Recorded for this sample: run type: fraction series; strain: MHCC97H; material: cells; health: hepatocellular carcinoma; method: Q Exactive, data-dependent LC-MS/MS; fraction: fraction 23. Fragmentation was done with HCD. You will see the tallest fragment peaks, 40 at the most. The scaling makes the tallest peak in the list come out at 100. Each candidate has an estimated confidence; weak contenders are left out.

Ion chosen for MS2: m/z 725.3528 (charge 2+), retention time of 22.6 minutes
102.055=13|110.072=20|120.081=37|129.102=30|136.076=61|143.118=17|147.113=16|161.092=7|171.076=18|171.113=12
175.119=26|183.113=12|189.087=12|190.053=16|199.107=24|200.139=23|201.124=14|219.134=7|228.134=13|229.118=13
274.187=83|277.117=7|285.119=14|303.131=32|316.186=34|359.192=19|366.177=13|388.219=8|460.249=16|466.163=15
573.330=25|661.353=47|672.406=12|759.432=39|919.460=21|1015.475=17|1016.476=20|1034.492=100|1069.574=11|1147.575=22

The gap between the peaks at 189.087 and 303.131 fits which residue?
The spacing comes out at 114.044. That corresponds to asparagine (N), residue mass 114.043.

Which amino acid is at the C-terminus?
The residue is arginine (R).

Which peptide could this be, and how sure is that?
- STNLN[Deamidated]C[Carbamidomethyl]SVIADVR, probability 99%

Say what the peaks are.
175.12 is y1, 274.19 is y2, 460.25 is y4, 573.33 is y5, 672.41 is y6, 759.43 is y7, 919.46 is y8, 1034.49 is y9, 1147.58 is y10, 189.09 is b2, 303.13 is b3, 1016.48 is y9-H2O, 171.08 is b2-H2O, 285.12 is b3-H2O, 161.09 is a2, 200.14 is internal NL-CO, 201.12 is internal LN[Deamidated]-CO, 228.13 is internal NL, 229.12 is internal LN[Deamidated]

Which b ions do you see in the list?
b2 and b3.

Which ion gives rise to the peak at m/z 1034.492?
At m/z 1034.492: y9, corresponding to the last 9 residues (NCSVIADVR), charge 1+.

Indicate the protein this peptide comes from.
Large ribosomal subunit protein mL53 (MRPL53, Q96EL3), residues 44 to 56.